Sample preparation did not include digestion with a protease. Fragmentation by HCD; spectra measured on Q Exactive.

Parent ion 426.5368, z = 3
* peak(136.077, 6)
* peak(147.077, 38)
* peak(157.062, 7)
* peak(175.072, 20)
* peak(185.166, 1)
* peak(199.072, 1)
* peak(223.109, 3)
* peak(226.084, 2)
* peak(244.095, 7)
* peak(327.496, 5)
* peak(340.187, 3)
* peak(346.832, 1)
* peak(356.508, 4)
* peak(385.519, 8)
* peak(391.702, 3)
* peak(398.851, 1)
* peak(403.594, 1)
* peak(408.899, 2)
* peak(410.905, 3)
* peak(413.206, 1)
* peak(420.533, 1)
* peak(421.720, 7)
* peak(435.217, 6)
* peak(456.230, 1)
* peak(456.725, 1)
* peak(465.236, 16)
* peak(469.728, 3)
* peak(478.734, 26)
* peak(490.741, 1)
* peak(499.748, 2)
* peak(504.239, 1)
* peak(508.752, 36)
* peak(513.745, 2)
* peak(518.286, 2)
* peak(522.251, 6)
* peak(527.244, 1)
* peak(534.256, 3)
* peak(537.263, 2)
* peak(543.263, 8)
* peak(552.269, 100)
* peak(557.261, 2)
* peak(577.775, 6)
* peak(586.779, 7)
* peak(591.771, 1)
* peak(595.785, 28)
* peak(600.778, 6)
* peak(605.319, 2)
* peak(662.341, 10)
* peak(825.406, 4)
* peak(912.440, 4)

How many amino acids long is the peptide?
It has 12 residues.

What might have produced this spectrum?
SSSSSYGSGRRF
Certainty: very strong

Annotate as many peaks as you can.
- y6++, 340.187
- y7++ +Y, 421.720
- y8++ +S, 465.236
- y9++ +S, 508.752
- y10++ +S, 552.269
- y11++ +S, 595.785
- b2 +SS, 175.072
- y4-NH3, 518.286
- y5-NH3, 605.319
- y6-NH3, 662.341
- y7-NH3, 825.406
- y7-NH3++, 413.206
- y8-NH3, 912.440
- y8-H2O++, 456.230
- y8-NH3++, 456.725
- y9-H2O++, 499.748
- y10-H2O++, 543.263
- y11-H2O++, 586.779
- b2-H2O, 157.062
- b3-H2O, 244.095
- a2, 147.077
- precursor-H2O+++, 420.533
- imm Y, 136.077

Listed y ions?
y6, y7, y8, y9, y10 and y11.

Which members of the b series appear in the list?
b2.

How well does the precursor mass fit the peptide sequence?
Theory gives m/z 426.5338; the error is then +7.0 ppm.